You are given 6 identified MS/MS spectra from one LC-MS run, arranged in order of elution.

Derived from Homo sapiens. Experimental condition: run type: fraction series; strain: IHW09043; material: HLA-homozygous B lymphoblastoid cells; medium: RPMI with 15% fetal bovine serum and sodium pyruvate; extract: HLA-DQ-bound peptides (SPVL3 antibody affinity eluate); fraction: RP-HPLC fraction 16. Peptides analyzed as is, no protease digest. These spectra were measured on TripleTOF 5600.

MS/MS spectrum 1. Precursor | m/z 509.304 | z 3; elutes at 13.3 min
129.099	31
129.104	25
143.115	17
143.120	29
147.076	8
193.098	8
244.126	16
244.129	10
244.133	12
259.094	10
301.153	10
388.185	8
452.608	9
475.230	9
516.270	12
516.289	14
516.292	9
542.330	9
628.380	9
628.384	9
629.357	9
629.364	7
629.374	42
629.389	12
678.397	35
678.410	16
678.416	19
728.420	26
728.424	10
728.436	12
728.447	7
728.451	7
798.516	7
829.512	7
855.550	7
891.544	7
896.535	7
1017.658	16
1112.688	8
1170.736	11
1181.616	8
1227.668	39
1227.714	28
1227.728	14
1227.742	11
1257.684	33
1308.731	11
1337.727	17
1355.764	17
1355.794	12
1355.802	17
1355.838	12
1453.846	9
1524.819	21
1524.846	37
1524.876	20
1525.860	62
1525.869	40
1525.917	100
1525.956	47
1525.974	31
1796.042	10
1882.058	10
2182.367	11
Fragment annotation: 147.076 (y1), 244.129 (y2), 301.153 (y3), 388.185 (y4), 516.270 (y5), 629.364 (y6), 728.436 (y7), 1227.714 (y13), 1355.802 (y14), 678.410 (y14++), 452.608 (y14+++), 896.535 (y9-NH3), 143.120 (a2), 1525.917 (prec)
ID: AVKGIGSGKVLKSGPQ (confidence 90%)
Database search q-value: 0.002

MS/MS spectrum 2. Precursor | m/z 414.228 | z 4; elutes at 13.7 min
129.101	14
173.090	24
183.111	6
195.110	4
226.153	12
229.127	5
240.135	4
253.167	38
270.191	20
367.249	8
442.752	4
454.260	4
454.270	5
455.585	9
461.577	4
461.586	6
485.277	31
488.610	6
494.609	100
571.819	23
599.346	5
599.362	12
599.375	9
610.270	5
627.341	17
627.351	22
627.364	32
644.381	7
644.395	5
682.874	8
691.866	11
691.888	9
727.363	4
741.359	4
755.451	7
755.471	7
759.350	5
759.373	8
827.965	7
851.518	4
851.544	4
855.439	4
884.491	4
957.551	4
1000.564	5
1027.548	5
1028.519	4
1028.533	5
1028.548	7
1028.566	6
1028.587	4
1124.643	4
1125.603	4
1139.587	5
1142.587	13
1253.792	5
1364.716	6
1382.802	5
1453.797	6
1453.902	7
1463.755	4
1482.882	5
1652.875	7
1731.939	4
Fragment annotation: 173.090 (y2), 1027.548 (y10), 270.191 (b2), 367.249 (b3), 627.364 (b5), 755.451 (b6), 884.491 (b7), 442.752 (b7++), 1028.548 (b9), 1125.603 (b10), 627.351 (b11++), 691.866 (b12++), 461.586 (b12+++), 494.609 (b13+++), 253.167 (b2-NH3), 1364.716 (b12-H2O), 682.874 (b12-H2O++), 599.362 (a5), 1000.564 (a9), 195.110 (internal PP), 226.153 (internal PK), 454.260 (internal PKEV)
ID: IRPPYKEGSPKEVPG (confidence 99%)
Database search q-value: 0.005

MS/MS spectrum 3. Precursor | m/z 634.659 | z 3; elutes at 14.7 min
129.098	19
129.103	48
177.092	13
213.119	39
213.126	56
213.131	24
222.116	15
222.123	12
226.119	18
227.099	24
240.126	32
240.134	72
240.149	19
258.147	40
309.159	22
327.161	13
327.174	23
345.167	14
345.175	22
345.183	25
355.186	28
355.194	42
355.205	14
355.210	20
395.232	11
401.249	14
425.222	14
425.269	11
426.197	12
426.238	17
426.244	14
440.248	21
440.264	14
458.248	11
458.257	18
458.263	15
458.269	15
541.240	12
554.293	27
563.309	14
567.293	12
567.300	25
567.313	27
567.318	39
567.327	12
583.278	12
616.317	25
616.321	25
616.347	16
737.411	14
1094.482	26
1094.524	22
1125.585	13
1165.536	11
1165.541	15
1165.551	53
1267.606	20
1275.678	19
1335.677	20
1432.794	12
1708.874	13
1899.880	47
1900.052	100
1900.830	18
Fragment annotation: 213.126 (y2), 567.313 (y5), 737.411 (y7), 440.248 (y9++), 1432.794 (y14), 541.240 (b5), 1094.524 (b10), 1165.551 (b11), 583.278 (b11++), 1335.677 (b13)
ID: DPQEAKPQEAAVAPEKPP (confidence 90%)
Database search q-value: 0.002

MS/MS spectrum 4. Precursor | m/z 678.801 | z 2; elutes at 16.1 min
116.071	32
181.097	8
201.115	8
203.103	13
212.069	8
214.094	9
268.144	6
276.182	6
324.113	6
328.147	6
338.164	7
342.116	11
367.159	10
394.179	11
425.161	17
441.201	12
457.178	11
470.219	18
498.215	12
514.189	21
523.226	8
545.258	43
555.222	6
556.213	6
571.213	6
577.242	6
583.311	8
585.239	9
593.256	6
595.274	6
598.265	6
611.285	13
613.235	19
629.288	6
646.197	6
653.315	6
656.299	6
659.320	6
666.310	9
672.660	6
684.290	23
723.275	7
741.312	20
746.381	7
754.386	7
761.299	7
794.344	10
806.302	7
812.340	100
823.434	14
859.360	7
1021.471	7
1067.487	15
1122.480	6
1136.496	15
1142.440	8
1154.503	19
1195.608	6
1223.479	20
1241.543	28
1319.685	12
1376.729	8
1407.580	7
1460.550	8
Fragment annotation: 116.071 (y1), 203.103 (y2), 545.258 (y6), 514.189 (b5), 613.235 (b6), 684.290 (b7), 741.312 (b8), 812.340 (b9), 1067.487 (b12), 1154.503 (b13), 1241.543 (b14), 794.344 (b9-H2O), 1136.496 (b13-H2O), 656.299 (a7), 498.215 (internal PDEGV)
ID: DPDEGVAGAPTGSSP (confidence 98%)
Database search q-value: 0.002

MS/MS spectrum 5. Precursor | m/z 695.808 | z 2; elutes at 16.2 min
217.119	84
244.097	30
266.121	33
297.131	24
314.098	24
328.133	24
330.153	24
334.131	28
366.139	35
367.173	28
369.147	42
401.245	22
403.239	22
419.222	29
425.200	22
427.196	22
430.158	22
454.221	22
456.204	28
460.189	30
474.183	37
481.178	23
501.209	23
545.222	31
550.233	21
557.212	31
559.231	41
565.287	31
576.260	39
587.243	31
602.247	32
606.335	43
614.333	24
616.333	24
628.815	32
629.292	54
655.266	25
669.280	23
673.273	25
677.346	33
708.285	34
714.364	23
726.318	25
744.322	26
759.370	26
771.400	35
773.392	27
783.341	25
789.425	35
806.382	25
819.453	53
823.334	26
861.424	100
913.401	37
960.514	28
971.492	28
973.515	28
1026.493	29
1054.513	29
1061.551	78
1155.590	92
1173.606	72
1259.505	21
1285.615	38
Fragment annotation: 576.260 (y6), 474.183 (b5), 602.247 (b7), 673.273 (b8), 744.322 (b9), 1259.505 (b15), 559.231 (y6-NH3), 629.292 (y7-H2O), 655.266 (b8-H2O), 726.318 (b9-H2O)
ID: ADDTAGAAAATGNGDI (confidence 90%)
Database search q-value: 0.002

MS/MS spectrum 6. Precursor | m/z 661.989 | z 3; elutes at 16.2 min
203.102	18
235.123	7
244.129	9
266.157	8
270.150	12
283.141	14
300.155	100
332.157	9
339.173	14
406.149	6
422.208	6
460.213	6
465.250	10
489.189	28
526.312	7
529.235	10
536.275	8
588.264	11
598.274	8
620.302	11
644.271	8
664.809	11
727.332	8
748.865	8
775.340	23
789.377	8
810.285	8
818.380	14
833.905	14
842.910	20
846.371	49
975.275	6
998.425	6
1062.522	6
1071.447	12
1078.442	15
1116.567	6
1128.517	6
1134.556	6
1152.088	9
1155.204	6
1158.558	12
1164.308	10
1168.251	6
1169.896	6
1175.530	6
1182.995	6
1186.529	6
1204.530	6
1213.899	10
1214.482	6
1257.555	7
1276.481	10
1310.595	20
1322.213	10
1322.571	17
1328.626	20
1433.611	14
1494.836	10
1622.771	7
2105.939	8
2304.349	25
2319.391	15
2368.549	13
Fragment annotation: 203.102 (y2), 300.155 (y3), 266.157 (b3), 846.371 (b8), 1071.447 (b11), 1128.517 (b12), 1328.626 (b14), 664.809 (b14++), 748.865 (b16++), 842.910 (b18++), 1310.595 (b14-H2O), 833.905 (b18-H2O++), 818.380 (a8), 270.150 (internal TPA), 283.141 (internal PGAG)
ID: APPHQEGEPGAGVTPASTPPS (confidence 90%)
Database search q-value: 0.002